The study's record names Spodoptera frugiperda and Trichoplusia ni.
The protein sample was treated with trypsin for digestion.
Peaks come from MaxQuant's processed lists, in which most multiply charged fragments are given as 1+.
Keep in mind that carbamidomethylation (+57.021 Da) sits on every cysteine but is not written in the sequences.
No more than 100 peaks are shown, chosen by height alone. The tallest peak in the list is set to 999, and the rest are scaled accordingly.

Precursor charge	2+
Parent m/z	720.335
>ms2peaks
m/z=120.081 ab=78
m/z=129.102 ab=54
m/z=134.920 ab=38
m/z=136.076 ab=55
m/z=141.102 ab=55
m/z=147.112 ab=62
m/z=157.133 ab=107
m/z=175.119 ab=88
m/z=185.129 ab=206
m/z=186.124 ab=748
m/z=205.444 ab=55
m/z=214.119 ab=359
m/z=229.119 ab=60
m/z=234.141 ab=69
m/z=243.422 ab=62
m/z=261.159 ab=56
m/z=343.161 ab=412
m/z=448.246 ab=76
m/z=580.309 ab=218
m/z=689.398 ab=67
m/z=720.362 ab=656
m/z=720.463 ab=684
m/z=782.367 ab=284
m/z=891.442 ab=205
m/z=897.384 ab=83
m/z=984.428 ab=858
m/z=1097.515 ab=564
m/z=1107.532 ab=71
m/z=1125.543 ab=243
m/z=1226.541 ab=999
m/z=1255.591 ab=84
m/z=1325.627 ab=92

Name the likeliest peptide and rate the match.
1. NVEISDSDYELR (prob. 99%)

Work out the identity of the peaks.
{"984.43": "y8+", "186.12": "a2+", "1097.52": "y9+", "343.16": "b3+", "214.12": "b2+", "782.37": "y6+", "580.31": "y4+", "1325.63": "y11+", "175.12": "y1+", "229.12": "internal-VE", "136.08": "immonium Y"}

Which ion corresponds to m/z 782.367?
m/z 782.367: y6+, the last 6 residues (SDYELR), charge 1+.

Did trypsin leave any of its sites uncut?
No.